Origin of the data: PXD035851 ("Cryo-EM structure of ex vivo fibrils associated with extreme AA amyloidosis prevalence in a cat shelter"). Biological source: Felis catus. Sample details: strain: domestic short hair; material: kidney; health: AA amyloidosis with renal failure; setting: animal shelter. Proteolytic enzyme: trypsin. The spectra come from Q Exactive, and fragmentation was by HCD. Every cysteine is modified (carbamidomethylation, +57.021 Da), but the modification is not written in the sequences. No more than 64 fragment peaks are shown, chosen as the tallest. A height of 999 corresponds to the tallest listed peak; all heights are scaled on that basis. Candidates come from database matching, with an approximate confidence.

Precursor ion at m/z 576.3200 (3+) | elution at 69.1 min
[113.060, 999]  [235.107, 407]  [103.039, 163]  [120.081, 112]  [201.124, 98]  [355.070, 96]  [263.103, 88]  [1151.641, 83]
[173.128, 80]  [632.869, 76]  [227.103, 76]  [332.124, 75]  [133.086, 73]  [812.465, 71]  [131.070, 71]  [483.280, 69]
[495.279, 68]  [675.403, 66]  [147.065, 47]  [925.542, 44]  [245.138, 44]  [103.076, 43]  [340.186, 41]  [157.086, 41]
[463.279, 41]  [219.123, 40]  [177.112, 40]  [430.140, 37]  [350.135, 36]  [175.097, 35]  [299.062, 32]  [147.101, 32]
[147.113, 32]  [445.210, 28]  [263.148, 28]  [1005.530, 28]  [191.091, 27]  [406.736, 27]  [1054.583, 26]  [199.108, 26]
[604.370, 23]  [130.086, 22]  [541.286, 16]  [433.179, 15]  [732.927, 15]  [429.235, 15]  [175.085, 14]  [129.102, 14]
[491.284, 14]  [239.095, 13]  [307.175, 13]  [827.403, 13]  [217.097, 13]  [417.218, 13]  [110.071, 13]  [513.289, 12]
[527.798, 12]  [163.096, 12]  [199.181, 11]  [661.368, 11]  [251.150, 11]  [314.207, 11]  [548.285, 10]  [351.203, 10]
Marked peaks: {"147.113": "y1", "491.284": "y5", "604.370": "y6", "675.403": "y7", "812.465": "y8", "406.736": "y8 2+", "925.542": "y9", "463.279": "y9 2+", "1054.583": "y10", "527.798": "y10 2+", "1151.641": "y11", "632.869": "y12 2+", "732.927": "y14 2+", "263.103": "b2", "350.135": "b3", "129.102": "y1-H2O", "130.086": "y1-NH3", "332.124": "b3-H2O", "445.210": "b4-H2O", "235.107": "a2", "314.207": "internal-SLL", "340.186": "internal-LPE", "548.285": "internal-PELHA", "661.368": "internal-PELHAL", "110.071": "immonium H", "120.081": "immonium F"}
Match: DFSLLPELHALSSGLK
Certainty: 0.99
Elemental formula: C79H127N19O24
Mass error: +4.6 ppm
Organism: Felis catus
Neutral mass: 1725.938 Da